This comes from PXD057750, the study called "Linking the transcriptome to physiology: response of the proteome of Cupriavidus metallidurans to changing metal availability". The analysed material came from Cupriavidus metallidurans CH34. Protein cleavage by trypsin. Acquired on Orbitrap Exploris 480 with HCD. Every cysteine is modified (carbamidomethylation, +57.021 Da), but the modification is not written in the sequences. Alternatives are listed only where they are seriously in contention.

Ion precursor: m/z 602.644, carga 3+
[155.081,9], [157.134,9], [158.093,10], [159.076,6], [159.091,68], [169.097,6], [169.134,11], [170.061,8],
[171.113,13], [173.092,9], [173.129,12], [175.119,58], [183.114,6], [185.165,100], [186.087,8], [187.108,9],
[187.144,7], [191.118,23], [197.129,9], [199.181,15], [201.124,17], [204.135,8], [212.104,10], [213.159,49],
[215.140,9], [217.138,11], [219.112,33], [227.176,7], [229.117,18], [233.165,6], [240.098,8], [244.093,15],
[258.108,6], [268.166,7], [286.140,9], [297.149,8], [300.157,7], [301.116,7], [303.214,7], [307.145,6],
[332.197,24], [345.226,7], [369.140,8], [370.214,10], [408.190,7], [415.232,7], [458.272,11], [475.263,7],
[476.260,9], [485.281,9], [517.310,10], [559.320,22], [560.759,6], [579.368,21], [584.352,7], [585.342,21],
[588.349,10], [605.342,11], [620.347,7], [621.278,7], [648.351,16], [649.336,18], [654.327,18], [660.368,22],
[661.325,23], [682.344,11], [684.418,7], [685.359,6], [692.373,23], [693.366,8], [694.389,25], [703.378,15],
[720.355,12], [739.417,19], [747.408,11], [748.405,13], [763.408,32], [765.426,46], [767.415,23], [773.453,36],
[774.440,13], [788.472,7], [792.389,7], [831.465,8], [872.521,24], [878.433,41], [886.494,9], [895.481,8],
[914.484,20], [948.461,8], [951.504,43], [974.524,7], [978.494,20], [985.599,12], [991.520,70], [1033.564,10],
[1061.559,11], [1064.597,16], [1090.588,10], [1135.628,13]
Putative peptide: LGDQQEALWADYLKR (prob. 0.99)
Molecular formula: C81H124N22O25 | Species: Cupriavidus metallidurans | Observed mass: 1804.910 Da
Fragment assignments:
158.093 y1-NH3
159.091 immonium W
171.113 b2
175.119 y1
286.140 b3
301.116 int(GDQ)
303.214 y2
476.260 y7++
579.368 y4
694.389 y5
748.405 y6-NH3
765.426 y6
951.504 y7
1064.597 y8
1135.628 y9
Further peaks fit a co-eluting peptide: IVLDASFSPVR, 2+, precursor 602.34. Ions: b2 213.159, y4 458.272, y5 605.342, y6 692.373, y7 763.408, y8 878.433, y9 991.520, y10 1090.588